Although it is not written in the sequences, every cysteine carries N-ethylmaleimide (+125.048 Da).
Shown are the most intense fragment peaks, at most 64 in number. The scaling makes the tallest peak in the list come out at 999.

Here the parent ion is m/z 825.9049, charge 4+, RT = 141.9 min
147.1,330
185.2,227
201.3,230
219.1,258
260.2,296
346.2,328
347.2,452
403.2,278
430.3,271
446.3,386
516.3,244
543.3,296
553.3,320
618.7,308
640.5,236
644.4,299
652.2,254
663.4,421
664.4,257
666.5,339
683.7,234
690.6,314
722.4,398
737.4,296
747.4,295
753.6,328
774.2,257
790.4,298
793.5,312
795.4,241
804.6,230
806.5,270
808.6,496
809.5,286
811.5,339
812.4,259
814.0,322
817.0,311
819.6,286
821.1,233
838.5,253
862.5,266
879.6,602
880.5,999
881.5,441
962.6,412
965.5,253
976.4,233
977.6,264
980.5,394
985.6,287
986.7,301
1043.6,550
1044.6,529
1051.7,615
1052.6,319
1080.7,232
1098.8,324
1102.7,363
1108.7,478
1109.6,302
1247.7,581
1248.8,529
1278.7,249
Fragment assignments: 147.1 -> y1 +K; 347.2 -> y3 +AE; 446.3 -> y4 +V; 722.4 -> y6 +YL; 793.5 -> y7 +A; 880.5 -> y8 +S; 1043.6 -> y9 +Y; 1247.7 -> y11 +GF; 1098.8 -> y20++; 219.1 -> b2 +AF; 663.4 -> b6; 862.5 -> b8 +QA; 881.5 -> y8 13C; 1248.8 -> y11 13C
First choice: AFMEALQAGADISM[+15.9949]IGQFGVGFYSAYLVAEK, highly likely, 85%; or something else, less likely, 15%
Mods: oxidation on M14
Chemical formula: C151H226N34O45S2
Calculated monoisotopic mass: 3299.5883 Da
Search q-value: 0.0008
Neutral mass: 3299.590 Da
Order not fixed by the main ion series: A1-F2, M3-L6, Q7-A8, G9-D11, I12-V20, G21-F22, Y26-L27, A29-E30

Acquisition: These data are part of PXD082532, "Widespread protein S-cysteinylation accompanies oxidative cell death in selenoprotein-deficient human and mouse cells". Species in the dataset: Homo sapiens and Mus musculus. Recorded for this sample: extract: in-gel tryptic digest. The digesting enzyme was trypsin. Spectra were acquired by HCD fragmentation; the instrument was Orbitrap Fusion Lumos. Fragment masses are of low resolution, good to about 0.5 m/z.